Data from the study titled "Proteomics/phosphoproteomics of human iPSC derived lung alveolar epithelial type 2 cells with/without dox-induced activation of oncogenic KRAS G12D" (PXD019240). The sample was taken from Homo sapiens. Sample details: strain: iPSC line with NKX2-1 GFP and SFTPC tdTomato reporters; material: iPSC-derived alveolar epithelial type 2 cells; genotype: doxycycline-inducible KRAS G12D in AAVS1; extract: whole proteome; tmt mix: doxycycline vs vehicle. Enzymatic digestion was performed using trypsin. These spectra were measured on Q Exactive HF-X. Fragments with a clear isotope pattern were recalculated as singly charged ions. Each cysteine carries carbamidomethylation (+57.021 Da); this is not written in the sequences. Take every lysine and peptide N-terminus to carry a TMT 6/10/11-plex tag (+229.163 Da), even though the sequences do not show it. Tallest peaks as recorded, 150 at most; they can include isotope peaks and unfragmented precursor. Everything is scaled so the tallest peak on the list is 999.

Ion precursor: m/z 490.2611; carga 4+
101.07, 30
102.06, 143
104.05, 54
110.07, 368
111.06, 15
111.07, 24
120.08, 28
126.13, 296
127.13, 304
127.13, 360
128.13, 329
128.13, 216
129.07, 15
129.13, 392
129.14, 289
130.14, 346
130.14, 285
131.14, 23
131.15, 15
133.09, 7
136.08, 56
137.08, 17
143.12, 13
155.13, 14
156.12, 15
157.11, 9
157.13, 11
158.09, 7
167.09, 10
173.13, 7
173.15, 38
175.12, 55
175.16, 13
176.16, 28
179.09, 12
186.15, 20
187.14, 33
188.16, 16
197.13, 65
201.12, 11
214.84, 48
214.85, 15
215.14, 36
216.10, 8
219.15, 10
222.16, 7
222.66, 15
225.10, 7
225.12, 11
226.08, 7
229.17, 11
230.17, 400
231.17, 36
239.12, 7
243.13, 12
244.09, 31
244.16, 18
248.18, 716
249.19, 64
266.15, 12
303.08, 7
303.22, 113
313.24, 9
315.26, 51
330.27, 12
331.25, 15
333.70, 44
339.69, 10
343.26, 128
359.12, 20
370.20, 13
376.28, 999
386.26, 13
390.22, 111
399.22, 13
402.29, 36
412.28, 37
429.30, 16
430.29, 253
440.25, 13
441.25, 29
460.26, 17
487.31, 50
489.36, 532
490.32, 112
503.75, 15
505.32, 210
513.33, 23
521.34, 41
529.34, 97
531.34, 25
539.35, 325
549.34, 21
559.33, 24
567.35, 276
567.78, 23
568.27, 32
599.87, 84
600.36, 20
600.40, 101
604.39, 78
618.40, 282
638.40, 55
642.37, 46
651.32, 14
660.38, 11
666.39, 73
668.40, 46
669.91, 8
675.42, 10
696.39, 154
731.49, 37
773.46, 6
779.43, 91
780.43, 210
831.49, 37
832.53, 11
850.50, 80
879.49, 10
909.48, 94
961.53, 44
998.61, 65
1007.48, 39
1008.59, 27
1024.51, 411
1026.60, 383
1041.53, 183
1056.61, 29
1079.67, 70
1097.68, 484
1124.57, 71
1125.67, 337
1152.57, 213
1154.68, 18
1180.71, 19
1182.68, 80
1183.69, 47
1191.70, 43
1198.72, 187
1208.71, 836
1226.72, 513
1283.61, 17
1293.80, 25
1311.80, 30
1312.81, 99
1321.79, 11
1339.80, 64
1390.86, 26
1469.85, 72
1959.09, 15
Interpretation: WLHNEDQMAVEK
Assignment confidence: 0.98
Modifications: only the fixed ones
Share of listed intensity explained: 44%
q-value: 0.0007
Protein's organism: Homo sapiens
Measured neutral mass: 1957.015 Da
Order not fixed by the main ion series: W1-L2
Explained peaks:
immonium Q: 101.07
immonium E: 102.06
immonium M: 104.05
immonium H: 110.07
immonium H 13C: 111.07
tag reporter: 126.13
tag reporter: 127.13
tag reporter: 127.13
tag reporter: 128.13
tag reporter: 128.13
tag reporter: 129.13
tag reporter: 129.14
tag reporter: 130.14
tag reporter: 130.14
tag reporter: 131.14
tag reporter: 131.15
whole tag: 230.17
whole tag 13C: 231.17
y2-18(2+): 244.16
b3(2+): 333.70
internal-NED: 359.12
y1: 376.28
y2-18: 487.31
b6-18(2+): 503.75
y2: 505.32
b2: 529.34
b7-18(2+): 567.78
b7-17(2+): 568.27
y3: 604.39
a3: 638.40
b3: 666.39
y4: 675.42
b4: 780.43
b5: 909.48
b6-17: 1007.48
b6: 1024.51
a7: 1124.57
b7: 1152.57
b8: 1283.61